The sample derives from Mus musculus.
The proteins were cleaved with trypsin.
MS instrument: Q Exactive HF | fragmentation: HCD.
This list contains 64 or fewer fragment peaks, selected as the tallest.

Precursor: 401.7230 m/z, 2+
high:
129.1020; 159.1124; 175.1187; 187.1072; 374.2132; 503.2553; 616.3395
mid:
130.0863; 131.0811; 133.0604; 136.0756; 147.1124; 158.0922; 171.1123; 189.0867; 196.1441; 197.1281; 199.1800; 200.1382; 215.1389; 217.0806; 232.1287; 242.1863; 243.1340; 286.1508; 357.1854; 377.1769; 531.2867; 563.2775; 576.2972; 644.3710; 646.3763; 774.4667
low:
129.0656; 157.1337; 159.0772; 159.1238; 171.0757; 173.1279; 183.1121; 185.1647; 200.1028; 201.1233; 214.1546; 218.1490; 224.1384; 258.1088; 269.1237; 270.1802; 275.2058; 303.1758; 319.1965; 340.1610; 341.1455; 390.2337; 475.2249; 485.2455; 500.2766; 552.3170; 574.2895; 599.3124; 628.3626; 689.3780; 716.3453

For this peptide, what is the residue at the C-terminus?
Arginine (R)

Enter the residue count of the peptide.
Its length is 7 residues.

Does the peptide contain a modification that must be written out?
None to report.

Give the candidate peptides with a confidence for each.
1. SVLEAQR	85%

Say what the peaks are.
m/z 158.0922: y(1)-NH3
m/z 159.1124: a(2)
m/z 175.1187: y(1)
m/z 187.1072: b(2)
m/z 200.1028: int(AQ)
m/z 215.1389: int(LE-CO)
m/z 243.1340: int(LE)
m/z 286.1508: y(2)-NH3
m/z 303.1758: y(2)
m/z 357.1854: y(3)-NH3
m/z 374.2132: y(3)
m/z 485.2455: y(4)-H2O
m/z 503.2553: y(4)
m/z 599.3124: y(5)-NH3
m/z 616.3395: y(5)